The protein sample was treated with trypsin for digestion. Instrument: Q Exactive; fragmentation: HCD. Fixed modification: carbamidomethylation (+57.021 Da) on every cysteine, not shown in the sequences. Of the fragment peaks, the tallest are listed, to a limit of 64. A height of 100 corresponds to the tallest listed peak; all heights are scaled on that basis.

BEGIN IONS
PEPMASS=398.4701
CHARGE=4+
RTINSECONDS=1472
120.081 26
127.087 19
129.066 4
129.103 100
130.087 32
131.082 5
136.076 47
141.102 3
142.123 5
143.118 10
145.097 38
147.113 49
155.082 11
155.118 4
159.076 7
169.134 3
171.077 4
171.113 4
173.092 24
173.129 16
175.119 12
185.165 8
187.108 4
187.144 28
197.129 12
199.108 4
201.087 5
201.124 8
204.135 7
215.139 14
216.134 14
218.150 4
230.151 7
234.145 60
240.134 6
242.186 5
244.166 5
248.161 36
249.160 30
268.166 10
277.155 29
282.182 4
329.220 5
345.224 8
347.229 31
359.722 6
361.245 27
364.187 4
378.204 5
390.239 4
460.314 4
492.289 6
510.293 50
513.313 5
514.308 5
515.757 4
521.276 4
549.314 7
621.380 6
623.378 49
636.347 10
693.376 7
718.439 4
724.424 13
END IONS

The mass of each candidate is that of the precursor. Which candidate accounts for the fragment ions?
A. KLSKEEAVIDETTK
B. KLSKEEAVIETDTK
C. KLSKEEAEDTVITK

C, i.e. KLSKEEAEDTVITK.

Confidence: 99%
Identified fragments: y(1)-H2O = 129.103; y(1)-NH3 = 130.087; y(1) = 147.113; y(2)-H2O = 230.151; b(2) = 242.186; y(2) = 248.161; b(3) = 329.220; y(3) = 361.245; y(4) = 460.314; b(9)^2+ = 515.757